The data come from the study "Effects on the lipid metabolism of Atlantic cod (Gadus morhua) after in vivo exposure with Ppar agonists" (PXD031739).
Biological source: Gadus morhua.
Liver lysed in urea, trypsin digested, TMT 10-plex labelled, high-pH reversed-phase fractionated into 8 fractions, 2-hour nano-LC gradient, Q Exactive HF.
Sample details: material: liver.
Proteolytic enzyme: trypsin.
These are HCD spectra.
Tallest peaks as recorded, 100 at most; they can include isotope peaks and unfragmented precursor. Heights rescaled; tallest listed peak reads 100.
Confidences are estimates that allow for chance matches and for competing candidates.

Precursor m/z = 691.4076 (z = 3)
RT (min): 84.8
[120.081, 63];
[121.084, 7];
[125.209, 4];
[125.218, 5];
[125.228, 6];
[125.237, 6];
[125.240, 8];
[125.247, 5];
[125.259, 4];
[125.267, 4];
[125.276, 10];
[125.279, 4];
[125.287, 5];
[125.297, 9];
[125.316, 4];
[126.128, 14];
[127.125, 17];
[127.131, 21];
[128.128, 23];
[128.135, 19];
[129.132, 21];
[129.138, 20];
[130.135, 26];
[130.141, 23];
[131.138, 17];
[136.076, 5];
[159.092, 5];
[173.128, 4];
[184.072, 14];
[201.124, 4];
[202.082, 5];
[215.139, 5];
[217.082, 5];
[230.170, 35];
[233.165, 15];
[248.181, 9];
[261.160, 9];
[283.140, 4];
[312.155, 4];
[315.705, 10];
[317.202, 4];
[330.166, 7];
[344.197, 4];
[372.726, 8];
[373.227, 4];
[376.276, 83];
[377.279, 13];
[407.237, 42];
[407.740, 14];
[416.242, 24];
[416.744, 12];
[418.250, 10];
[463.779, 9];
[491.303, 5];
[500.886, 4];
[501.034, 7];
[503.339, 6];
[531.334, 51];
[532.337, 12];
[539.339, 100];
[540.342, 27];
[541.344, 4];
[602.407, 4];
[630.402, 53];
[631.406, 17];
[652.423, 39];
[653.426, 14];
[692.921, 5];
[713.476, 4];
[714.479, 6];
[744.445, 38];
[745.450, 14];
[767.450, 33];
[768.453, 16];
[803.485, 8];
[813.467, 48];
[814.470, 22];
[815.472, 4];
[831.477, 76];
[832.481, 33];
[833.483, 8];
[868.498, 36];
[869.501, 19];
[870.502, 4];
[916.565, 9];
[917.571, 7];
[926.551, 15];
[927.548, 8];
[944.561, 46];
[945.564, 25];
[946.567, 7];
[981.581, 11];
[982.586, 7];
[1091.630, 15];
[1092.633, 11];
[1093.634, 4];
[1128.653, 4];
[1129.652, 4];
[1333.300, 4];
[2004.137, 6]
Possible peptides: {"[TMT6plex]-STLVNSLFLTDLYK[TMT6plex]": "99%"}
Chemical formula: C91[13C]8H160N18[15N]2O27
Monoisotopic mass: 2071.1971 Da
Error: +1.9 ppm
Intensity explained: 84%
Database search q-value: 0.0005
Precursor neutral mass: 2071.201 Da
Assigned peaks: 376.276 (y1) | 539.339 (y2) | 652.423 (y3) | 767.450 (y4) | 868.498 (y5) | 981.581 (y6) | 1128.653 (y7) | 317.202 (b1) | 418.250 (b2) | 531.334 (b3) | 630.402 (b4) | 744.445 (b5) | 831.477 (b6) | 944.561 (b7) | 1091.630 (b8) | 813.467 (b6-H2O) | 926.551 (b7-H2O) | 503.339 (a3) | 602.407 (a4) | 803.485 (a6) | 916.565 (a7) | 173.128 (internal SL-CO) | 184.072 (internal NS-H2O) | 201.124 (internal SL) | 202.082 (internal NS) | 215.139 (internal TL) | 217.082 (internal TD) | 233.165 (internal LF-CO) | 261.160 (internal LF) | 312.155 (internal LTD-H2O) | 330.166 (internal LTD) | 120.081 (immonium F) | 136.076 (immonium Y) | 230.170 (whole tag) | 126.128 (reporter) | 127.125 (reporter) | 127.131 (reporter) | 128.128 (reporter) | 128.135 (reporter) | 129.132 (reporter) | 129.138 (reporter) | 130.135 (reporter) | 130.141 (reporter) | 131.138 (reporter) | 121.084 (immonium F M+1) | 377.279 (y1 M+1) | 532.337 (b3 M+1) | 540.342 (y2 M+1) | 541.344 (y2 M+2) | 631.406 (b4 M+1) | 653.426 (y3 M+1) | 745.450 (b5 M+1) | 768.453 (y4 M+1) | 814.470 (b6-H2O M+1) | 815.472 (b6-H2O M+2) | 832.481 (b6 M+1) | 833.483 (b6 M+2) | 869.501 (y5 M+1) | 870.502 (y5 M+2) | 917.571 (a7 M+1) | 927.548 (b7-H2O M+1) | 945.564 (b7 M+1) | 946.567 (b7 M+2) | 982.586 (y6 M+1) | 1092.633 (b8 M+1) | 1093.634 (b8 M+2) | 1129.652 (y7 M+1)